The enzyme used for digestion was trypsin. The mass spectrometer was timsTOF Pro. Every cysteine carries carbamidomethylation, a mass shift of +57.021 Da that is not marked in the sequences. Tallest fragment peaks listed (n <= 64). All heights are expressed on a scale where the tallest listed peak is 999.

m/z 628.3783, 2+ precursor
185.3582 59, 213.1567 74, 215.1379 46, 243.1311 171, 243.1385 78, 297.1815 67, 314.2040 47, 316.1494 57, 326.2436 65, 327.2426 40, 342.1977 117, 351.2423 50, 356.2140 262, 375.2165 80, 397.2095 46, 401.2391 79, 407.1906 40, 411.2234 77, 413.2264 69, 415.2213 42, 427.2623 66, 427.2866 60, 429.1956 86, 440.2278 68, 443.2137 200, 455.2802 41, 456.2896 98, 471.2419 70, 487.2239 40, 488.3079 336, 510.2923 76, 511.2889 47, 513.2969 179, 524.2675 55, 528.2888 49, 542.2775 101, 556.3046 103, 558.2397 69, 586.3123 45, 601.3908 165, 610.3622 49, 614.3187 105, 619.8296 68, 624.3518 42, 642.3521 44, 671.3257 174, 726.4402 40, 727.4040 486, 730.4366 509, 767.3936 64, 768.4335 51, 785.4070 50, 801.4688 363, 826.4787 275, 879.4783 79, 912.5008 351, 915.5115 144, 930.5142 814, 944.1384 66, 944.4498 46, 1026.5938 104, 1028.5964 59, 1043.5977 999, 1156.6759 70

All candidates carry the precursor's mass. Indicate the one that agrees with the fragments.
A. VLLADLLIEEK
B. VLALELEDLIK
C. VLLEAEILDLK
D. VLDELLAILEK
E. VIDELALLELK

The answer is VLLEAEILDLK, option C.

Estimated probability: 99%
Assignments: 213.1567 -> b(2)+ | 326.2436 -> b(3)+ | 401.2391 -> y(7)++ | 443.2137 -> int LEAE | 455.2802 -> b(4)+ | 471.2419 -> int EILD | 488.3079 -> y(4)+ | 513.2969 -> y(9)-H2O++ | 601.3908 -> y(5)+ | 730.4366 -> y(6)+ | 801.4688 -> y(7)+ | 912.5008 -> y(8)-H2O+ | 930.5142 -> y(8)+ | 1043.5977 -> y(9)+ | 1156.6759 -> y(10)+